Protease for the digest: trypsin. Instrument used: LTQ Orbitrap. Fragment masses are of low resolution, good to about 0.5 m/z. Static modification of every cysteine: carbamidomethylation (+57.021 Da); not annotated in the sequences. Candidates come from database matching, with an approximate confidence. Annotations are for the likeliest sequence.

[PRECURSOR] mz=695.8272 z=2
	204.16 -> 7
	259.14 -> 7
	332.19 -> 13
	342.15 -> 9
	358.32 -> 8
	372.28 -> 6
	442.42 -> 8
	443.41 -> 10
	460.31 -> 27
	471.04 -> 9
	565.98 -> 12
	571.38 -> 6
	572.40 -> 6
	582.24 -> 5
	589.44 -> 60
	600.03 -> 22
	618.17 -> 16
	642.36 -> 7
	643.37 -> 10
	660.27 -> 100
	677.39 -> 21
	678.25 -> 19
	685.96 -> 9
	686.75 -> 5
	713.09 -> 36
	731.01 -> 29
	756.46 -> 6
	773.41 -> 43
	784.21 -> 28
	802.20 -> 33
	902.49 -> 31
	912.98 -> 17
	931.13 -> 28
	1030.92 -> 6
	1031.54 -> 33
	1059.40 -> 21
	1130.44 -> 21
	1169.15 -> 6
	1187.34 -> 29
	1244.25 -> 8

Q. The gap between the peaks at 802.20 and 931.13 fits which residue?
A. The gap amounts to 128.93; the matching residue is glutamate (E) at residue mass 129.04.

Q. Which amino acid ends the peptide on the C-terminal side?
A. Residue: lysine (K).

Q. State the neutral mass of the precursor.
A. Neutral mass = 2 × (m/z − 1.00728) = 1389.640 Da.

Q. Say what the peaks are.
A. 204.16 = y(2) | 460.31 = y(4) | 589.44 = y(5) | 660.27 = y(6) | 773.41 = y(7) | 902.49 = y(8) | 1031.54 = y(9) | 1130.44 = y(10) | 565.98 = y(10)++ | 618.17 = b(5) | 802.20 = b(7) | 931.13 = b(8) | 1059.40 = b(9) | 1187.34 = b(10) | 571.38 = y(5)-H2O | 572.40 = y(5)-NH3 | 642.36 = y(6)-H2O | 643.37 = y(6)-NH3 | 756.46 = y(7)-NH3 | 342.15 = b(3)-H2O | 471.04 = b(4)-H2O | 600.03 = b(5)-H2O | 784.21 = b(7)-H2O | 332.19 = y(3) or a(3)

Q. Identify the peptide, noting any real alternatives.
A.
* EMVEEIAEQQGK (confident, 99%)

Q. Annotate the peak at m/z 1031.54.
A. Ion: y(9). m/z: 1031.54. Corresponds to the last 9 residues (EEIAEQQGK), charge 1+.